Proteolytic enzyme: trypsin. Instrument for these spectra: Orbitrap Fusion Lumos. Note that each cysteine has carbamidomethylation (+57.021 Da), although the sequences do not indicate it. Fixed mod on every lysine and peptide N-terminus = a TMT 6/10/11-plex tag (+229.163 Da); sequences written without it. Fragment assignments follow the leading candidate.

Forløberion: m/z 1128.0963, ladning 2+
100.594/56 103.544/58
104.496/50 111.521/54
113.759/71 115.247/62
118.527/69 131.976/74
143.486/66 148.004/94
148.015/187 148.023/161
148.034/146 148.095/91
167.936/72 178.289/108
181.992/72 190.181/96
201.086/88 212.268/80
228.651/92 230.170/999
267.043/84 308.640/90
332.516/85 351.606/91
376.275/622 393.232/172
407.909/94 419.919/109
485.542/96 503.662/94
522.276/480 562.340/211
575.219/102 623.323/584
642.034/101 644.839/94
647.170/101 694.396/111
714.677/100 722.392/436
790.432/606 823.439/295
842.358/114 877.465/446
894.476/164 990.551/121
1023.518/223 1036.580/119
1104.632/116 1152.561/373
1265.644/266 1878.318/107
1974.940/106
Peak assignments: [(376.275, "y1 +K"), (562.340, "y3 +AD"), (790.432, "y5 +PM"), (877.465, "y6 +S"), (990.551, "y7 +L"), (393.232, "b1 +Y"), (522.276, "b2 +E"), (623.323, "b3 +T"), (722.392, "b4 +V"), (823.439, "b5 +T"), (894.476, "b6 +A"), (1023.518, "b7 +Q[Deamidated]"), (1152.561, "b8 +E"), (1265.644, "b9 +L"), (694.396, "a4"), (201.086, "int. AQ[Deamidated]"), (230.170, "tag ion")]
Best match: YETVTAQ[Deamidated]ELLSPMADK
How sure: 99%
PTMs: deamidation on Q7
Molecular formula: C94[13C]8H165N19[15N]2O33S
Monoisotopic mass: 2254.1808 Da
Precursor error: -1.2 ppm
Share of listed intensity explained: 63%
Bonds covered: 13 of 15
Neutral mass: 2254.178 Da
Residues the ladder does not order: P12-M13, A14-D15